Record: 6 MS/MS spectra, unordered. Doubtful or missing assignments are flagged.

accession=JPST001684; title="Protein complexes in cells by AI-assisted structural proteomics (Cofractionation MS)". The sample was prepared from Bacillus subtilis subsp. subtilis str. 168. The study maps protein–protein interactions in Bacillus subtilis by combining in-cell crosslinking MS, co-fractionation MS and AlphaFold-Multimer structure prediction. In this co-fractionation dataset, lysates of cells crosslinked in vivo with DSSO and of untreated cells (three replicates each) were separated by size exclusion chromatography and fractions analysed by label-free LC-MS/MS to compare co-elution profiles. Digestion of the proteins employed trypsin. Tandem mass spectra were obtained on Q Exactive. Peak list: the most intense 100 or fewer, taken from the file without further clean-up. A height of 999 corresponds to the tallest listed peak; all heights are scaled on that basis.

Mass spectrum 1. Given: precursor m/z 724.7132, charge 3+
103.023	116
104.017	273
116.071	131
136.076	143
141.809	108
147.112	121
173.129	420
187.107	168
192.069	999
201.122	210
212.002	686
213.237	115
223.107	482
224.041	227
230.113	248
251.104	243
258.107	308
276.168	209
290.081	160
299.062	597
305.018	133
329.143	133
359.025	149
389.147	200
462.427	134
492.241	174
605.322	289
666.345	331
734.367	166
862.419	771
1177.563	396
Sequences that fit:
1. SLLRNPNTVSEVQELSE[+14.0157]SR 30%
2. SLLRNPNTVSEVQELSESR[+14.0157] 5%
3. something unlisted 65%
Measured neutral mass: 2171.118 Da
Peak identities for the first candidate: 862.419 [y7]; 173.129 [a2]; 1177.563 [y10]; 605.322 [y5]; 201.122 [b2]; 492.241 [y4]; 734.367 [y6]

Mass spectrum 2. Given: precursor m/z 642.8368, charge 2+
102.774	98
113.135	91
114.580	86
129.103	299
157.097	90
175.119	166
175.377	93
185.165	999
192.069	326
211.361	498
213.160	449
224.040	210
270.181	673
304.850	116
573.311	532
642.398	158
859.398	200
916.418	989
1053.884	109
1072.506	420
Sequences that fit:
1. VIGVGGGGN[+0.9840]NAVNR 75%
2. VIGVGGGGNNAVN[+0.9840]R 5%
3. something unlisted 20%
Taxon: Bacillus subtilis | Measured neutral mass: 1283.659 Da
Peak identities for the first candidate: 185.165 [a2]; 916.418 [y10]; 270.181 [b3]; 573.311 [y5]; 213.160 [b2]; 1072.506 [y12]; 129.103 [int(GV-CO)]; 859.398 [y9]; 175.119 [y1]; 157.097 [int(GV)]

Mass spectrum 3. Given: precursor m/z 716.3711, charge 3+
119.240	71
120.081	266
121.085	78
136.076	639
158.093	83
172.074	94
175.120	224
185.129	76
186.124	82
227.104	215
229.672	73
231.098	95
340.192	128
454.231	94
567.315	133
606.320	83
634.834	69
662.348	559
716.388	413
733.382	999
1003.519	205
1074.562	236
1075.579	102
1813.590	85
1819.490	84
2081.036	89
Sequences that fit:
1. ETYPELNIIAGNVATAE[+14.0157]ATR 35%
2. something unlisted 65%
Measured neutral mass: 2146.091 Da
Peak identities: 733.382 [y7]; 136.076 [imm(Y)]; 662.348 [y6]; 1074.562 [y11]; 175.120 [y1]; 227.104 [int(PE)]; 1003.519 [y10]; 567.315 [int(PELNI)]; 231.098 [b2]; 454.231 [int(PELN)]; 172.074 [int(GN)]; 158.093 [y1-NH3]; 185.129 [int(IA)]

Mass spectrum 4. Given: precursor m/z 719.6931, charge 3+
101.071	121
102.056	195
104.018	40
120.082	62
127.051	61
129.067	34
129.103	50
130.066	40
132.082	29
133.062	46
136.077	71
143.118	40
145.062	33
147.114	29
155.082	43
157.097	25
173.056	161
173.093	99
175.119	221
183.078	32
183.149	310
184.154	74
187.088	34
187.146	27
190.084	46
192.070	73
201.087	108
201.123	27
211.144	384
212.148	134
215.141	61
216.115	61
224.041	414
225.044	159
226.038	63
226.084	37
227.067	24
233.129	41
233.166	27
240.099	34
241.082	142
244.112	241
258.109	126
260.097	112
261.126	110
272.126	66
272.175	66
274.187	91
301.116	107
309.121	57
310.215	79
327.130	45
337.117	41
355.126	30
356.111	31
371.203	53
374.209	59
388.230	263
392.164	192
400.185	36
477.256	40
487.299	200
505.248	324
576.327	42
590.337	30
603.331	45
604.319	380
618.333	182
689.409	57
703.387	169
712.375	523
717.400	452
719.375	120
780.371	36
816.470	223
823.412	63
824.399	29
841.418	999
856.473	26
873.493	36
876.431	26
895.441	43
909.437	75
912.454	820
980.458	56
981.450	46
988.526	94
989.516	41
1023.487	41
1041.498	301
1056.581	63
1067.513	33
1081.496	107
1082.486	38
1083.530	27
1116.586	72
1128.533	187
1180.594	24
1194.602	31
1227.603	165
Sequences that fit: none found
Measured neutral mass: 2156.057 Da

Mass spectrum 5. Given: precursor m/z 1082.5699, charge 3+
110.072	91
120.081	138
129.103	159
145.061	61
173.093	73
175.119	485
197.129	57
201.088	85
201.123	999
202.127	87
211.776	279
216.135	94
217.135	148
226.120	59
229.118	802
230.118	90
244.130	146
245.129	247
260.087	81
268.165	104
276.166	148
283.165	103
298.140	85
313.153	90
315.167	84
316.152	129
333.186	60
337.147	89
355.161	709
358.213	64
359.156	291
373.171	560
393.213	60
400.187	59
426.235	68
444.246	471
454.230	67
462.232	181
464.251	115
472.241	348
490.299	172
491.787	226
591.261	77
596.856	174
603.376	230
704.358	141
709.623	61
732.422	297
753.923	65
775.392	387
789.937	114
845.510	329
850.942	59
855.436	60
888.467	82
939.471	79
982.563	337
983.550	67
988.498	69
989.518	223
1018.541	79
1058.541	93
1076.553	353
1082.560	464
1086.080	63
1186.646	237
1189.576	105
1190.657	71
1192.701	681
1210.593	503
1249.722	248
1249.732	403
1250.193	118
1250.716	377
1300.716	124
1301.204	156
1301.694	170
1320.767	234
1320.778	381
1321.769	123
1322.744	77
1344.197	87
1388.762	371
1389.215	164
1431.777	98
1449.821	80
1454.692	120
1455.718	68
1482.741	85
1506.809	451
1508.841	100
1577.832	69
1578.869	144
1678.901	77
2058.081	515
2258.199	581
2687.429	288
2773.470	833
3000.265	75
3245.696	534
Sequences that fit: none found
Measured neutral mass: 3244.688 Da

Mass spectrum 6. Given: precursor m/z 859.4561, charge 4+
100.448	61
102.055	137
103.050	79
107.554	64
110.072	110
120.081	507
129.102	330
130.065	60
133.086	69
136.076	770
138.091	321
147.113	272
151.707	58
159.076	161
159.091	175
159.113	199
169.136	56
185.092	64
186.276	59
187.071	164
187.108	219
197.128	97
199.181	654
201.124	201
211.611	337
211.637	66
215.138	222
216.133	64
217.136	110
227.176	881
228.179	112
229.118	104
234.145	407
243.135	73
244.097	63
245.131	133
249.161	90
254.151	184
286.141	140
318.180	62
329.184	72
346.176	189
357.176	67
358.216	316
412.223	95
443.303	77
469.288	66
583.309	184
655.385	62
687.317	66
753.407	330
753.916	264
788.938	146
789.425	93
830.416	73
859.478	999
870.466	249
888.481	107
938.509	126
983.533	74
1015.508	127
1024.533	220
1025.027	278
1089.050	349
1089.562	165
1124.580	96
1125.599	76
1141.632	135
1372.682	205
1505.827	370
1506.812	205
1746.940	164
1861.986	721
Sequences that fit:
1. LLMLTTGGTIASVEGEN[+0.9840]GLAPGVKADELLSYVSK 80%
2. something unlisted 20%
Measured neutral mass: 3433.795 Da
Peak identities: 227.176 [b2]; 136.076 [imm(Y)]; 1861.986 [y18]; 199.181 [a2]; 234.145 [y2]; 1505.827 [y14]; 1089.050 [y21^2]; 129.102 [y1-H2O]; 753.407 [y14^2]; 358.216 [b3]; 1025.027 [y20^2 isotope]; 147.113 [y1]; 870.466 [b9-H2O]; 215.138 [int(LT)]; 1024.533 [y20^2]; 187.108 [int(SV)]; 201.124 [int(LS)]; 159.113 [int(SV-CO)]; 346.176 [int(MLT)]; 254.151 [int(PGV)]; 583.309 [y5]; 187.071 [int(EG)]; 1746.940 [y17]; 159.076 [int(TG)]; 788.938 [y15^2]; 286.141 [int(VEG)]; 102.055 [imm(E)]; 1141.632 [b12-H2O]; 245.131 [int(LM)]; 938.509 [y8]; 228.179 [b2 isotope]; 217.136 [int(LM-CO)]; 888.481 [b9]; 229.118 [int(VE)]; 197.128 [int(LT-H2O)]; 1124.580 [y10]; 243.135 [int(EL)]; 329.184 [int(GGTI)]; 357.176 [int(N[+0.9840]GLA)]; 216.133 [y2-H2O]; 655.385 [b6-H2O]